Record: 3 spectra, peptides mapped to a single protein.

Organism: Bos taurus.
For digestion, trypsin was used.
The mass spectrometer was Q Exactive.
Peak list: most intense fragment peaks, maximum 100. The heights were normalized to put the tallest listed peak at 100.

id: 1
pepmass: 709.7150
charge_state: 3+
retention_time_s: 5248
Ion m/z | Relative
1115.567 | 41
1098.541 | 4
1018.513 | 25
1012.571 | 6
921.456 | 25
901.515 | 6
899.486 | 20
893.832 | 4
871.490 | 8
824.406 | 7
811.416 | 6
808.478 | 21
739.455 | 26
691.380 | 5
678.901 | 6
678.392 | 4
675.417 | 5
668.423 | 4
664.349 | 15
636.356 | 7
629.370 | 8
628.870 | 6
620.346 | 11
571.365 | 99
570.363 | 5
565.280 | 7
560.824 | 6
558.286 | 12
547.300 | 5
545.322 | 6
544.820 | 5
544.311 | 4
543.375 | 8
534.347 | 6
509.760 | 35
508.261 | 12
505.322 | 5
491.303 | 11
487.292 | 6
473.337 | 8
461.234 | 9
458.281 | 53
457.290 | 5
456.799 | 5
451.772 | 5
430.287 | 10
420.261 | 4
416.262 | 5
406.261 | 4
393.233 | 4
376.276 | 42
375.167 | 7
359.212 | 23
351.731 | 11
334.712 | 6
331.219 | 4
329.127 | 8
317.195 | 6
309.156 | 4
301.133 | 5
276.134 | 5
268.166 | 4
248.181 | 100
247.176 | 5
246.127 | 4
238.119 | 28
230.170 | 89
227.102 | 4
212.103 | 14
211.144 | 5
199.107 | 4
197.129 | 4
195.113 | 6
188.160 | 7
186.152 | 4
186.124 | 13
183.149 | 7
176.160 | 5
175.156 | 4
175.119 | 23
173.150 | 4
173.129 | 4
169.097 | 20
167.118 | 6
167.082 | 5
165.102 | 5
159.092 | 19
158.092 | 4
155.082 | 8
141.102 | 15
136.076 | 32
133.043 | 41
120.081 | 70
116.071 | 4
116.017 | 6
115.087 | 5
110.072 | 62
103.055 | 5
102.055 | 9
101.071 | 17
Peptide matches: {"[TMT6plex]-EVIPAC[Carbamidomethyl]LPPPNYMVAAR": "high"}
Annotated peaks: y1 +R 175.119 | y3 +AA 317.195 | y4 +V 416.262 | y5 +M 547.300 | y7 +NY 824.406 | y8 +P 921.456 | y8^2 461.234 | y9 +P 1018.513 | y9^2 509.760 | y10 +P 1115.567 | y10^2 558.286 | b1 +[TMT6plex]-E 359.212 | b2 +V 458.281 | b3 +I 571.365 | b4 +P 668.423 | b5 +A 739.455 | b6 +C[Carbamidomethyl] 899.486 | b7 +L 1012.571 | y1-NH3 158.092 | y10-NH3 1098.541 | a1 331.219 | a2 430.287 | a3 543.375 | a6 871.490 | int(PPN) 309.156 | int(PAC[Carbamidomethyl]) 329.127 | int(PNY) 375.167 | imm. E 102.055 | imm. C(cam) 133.043 | imm. Y 136.076 | intact tag 230.170

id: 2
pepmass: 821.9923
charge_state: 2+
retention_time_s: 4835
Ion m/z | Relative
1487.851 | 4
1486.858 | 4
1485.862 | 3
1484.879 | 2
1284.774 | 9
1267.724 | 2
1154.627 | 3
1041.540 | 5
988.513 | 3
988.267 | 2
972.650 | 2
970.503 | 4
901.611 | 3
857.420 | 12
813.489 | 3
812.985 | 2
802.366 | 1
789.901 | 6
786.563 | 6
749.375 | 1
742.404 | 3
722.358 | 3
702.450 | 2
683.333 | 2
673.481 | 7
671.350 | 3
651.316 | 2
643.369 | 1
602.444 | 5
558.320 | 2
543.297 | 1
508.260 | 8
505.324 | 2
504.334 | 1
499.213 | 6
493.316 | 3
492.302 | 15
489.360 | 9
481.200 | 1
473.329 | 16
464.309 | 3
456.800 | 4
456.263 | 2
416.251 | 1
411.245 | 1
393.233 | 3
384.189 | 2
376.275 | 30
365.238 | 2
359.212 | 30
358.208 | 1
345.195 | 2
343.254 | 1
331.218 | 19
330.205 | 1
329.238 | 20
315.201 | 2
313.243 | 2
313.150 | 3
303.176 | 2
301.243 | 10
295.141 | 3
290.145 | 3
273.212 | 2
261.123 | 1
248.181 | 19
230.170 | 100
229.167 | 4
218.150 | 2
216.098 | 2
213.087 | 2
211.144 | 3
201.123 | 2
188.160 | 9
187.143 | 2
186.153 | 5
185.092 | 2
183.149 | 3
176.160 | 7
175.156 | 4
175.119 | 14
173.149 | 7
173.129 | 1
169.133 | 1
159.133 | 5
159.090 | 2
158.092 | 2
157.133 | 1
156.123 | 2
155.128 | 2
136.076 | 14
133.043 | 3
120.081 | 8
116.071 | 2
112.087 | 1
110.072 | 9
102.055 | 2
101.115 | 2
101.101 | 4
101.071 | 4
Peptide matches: {"[TMT6plex]-EPSQADIALLK[TMT6plex]": "high"}
Annotated peaks: y1 +K[TMT6plex] 376.275 | y2 +L 489.360 | y3 +L 602.444 | y4 +A 673.481 | y5 +I 786.563 | y10 1284.774 | b1 +[TMT6plex]-E 359.212 | b2 +P 456.263 | b3 +S 543.297 | b4 +Q 671.350 | b6 +AD 857.420 | b7 +I 970.503 | b8 +A 1041.540 | b9 +L 1154.627 | a1 331.218 | precursor-H2O^2 812.985 | int(PSQ-H2O) 295.141 | int(PSQ) 313.150 | int(PSQA) 384.189 | int(PSQAD) 499.213 | imm. Q 101.071 | imm. E 102.055 | intact tag 230.170 | precursor-H2O^2+i 813.489

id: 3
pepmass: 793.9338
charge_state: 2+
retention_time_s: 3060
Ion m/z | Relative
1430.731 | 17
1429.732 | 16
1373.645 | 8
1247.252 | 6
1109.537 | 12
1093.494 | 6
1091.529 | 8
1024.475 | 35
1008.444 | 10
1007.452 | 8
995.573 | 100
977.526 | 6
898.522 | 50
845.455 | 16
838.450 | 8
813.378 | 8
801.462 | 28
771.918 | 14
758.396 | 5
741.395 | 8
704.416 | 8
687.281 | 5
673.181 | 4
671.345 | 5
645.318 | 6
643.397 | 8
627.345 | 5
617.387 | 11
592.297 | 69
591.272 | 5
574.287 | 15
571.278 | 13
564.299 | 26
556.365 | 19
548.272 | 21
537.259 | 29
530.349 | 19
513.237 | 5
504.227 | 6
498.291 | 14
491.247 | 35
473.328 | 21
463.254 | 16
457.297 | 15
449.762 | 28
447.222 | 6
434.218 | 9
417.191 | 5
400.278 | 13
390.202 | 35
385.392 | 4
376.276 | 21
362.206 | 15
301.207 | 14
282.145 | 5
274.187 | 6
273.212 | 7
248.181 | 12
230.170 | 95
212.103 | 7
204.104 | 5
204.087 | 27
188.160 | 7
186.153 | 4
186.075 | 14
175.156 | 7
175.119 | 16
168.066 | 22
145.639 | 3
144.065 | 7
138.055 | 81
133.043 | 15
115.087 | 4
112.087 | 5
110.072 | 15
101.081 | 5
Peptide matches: {"[TMT6plex]-C[Carbamidomethyl]TTPPPSSGPK[TMT6plex]": "high"}
Annotated peaks: y1 +K[TMT6plex] 376.276 | y2 +P 473.328 | y3 +G 530.349 | y4 +S 617.387 | y5 +S 704.416 | y6 +P 801.462 | y7 +P 898.522 | y7^2 449.762 | y8 +P 995.573 | y8^2 498.291 | b1 +[TMT6plex]-C[Carbamidomethyl] 390.202 | b2 +T 491.247 | b3 +T 592.297 | b3-H2O 574.287 | b4-H2O 671.345 | a1 362.206 | a2 463.254 | a3 564.299 | int(PPS) 282.145 | imm. C(cam) 133.043 | intact tag 230.170

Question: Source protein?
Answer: Plasminogen (PLG, P06868).

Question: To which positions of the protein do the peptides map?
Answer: CTTPPPSSGPK (269-279), EPSQADIALLK (662-672), EVIPACLPPPNYMVAAR (682-698).

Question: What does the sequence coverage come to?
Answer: Sequence coverage: 39/812 residues, 5%.